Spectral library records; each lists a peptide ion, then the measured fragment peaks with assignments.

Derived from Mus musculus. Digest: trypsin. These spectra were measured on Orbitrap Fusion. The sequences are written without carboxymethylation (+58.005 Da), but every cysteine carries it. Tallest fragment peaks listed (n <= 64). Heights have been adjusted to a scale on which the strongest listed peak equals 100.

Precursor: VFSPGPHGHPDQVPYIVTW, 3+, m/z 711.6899
159.091=18 Imm-W
173.457=9
188.070=100
201.123=7
205.097=58 y1
219.149=16 a2
233.128=14
235.108=15
247.144=8 b2
261.123=32
263.102=8
278.114=6
288.134=6 y2-H2O
306.145=96 y2
334.176=7 b3
341.145=6 internal PDQ
346.210=7
374.208=31 internal PYI
441.758=6
473.276=8 internal VPYI
511.745=7
555.262=6
555.760=7 b11-H2O++
572.305=27
628.795=15 b12++
629.289=8
636.975=11
641.802=8
664.333=9
664.831=10
669.323=11 b13-H2O++
678.328=44 b13++
685.319=9
698.846=8
726.856=14 b14++
727.356=16 b14++ 13C
728.373=9
742.366=6
794.390=9
794.888=18
795.380=12
808.386=54 b15++
808.888=61 b15++ 13C
850.931=14
864.927=33 b16++
865.429=50 b16++ 13C
881.506=19
882.511=34
904.180=16
904.430=22
904.679=32
914.467=8 b17++
914.962=13 b17++ 13C
916.438=17 b9
955.963=6
996.545=7
1022.484=16
1109.512=7
1128.515=7 b11
1256.582=12 b12
1257.577=13 b12 13C
1327.651=7 a13
1355.644=49 b13
1358.671=7
Confidence: very high